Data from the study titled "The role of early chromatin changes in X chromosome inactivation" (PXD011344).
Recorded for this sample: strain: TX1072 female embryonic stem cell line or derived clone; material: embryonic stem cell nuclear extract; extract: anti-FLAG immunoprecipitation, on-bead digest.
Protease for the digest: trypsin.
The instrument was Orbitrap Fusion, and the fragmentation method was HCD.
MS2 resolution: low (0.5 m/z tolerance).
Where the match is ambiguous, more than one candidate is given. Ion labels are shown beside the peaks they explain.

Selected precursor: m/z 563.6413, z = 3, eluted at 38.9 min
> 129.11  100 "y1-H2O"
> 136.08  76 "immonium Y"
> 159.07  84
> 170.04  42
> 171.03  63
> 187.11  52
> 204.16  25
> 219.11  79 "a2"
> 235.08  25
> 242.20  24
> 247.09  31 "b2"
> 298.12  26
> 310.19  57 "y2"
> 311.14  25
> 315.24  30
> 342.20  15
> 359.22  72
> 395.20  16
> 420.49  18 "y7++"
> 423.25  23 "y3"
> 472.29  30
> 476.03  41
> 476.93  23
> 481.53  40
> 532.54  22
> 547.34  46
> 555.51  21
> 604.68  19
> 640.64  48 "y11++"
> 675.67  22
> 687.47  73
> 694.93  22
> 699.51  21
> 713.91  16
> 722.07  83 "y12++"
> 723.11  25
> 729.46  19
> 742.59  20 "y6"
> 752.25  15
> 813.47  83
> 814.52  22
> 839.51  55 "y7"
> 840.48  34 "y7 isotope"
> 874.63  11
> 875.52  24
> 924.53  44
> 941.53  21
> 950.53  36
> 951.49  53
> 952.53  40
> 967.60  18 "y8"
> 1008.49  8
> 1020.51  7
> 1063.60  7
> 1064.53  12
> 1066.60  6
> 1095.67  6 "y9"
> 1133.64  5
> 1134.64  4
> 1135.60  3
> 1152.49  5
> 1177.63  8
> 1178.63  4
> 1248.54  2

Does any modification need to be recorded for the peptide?
No, none to report.

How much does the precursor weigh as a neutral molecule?
That works out to 1687.902 Da: (m/z − 1.00728) × 3.

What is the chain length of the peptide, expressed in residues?
Length: 14 residues.

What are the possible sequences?
- DMYALKKPYGVLYK (0.99)

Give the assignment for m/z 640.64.
It is y11++ at m/z 640.64: the last 11 residues (ALKKPYGVLYK), charge 2+.